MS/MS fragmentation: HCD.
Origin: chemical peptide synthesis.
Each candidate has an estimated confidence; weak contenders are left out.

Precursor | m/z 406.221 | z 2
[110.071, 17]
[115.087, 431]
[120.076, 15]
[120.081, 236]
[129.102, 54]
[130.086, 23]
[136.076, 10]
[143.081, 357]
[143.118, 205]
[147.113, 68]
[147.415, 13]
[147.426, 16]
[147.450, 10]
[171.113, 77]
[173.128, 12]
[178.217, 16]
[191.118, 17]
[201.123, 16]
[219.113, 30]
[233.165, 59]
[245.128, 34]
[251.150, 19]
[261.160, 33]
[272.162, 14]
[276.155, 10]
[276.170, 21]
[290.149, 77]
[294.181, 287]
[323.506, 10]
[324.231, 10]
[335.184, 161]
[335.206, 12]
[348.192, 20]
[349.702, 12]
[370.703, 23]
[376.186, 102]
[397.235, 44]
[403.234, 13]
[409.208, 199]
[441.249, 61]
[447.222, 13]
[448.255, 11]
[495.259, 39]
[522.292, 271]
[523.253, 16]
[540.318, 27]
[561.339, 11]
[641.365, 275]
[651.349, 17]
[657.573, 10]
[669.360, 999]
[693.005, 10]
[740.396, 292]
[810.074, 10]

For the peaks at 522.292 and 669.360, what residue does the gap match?
The spacing comes out at 147.068. That corresponds to phenylalanine (F), residue mass 147.068.

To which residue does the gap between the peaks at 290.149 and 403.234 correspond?
A residue mass of 113.084, that of leucine or isoleucine (L/I), matches the observed gap of 113.085.

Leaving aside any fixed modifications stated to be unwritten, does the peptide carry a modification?
No reportable modification.

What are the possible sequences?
{"AAFLDFK": 0.99}

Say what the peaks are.
147.113 = y1 +K; 294.181 = y2 +F; 409.208 = y3 +D; 522.292 = y4 +L; 669.360 = y5 +F; 335.184 = y5++; 740.396 = y6 +A; 370.703 = y6++; 143.081 = b2 +AA; 290.149 = b3 +F; 403.234 = b4 +L; 129.102 = y1-H2O; 130.086 = y1-NH3; 276.170 = y2-H2O; 651.349 = y5-H2O; 115.087 = a2; 191.118 = int. AF-CO; 219.113 = int. AF; 233.165 = int. FL-CO; 261.160 = int. FL; 376.186 = int. FLD; 447.222 = int. AFLD; 523.253 = int. FLDF; 120.081 = F immonium
Further peaks fit a co-eluting peptide: AVTVFFK [z=2] - 171.113 = b2; 272.162 = b3; 441.249 = y3; 540.318 = y4; 641.365 = y5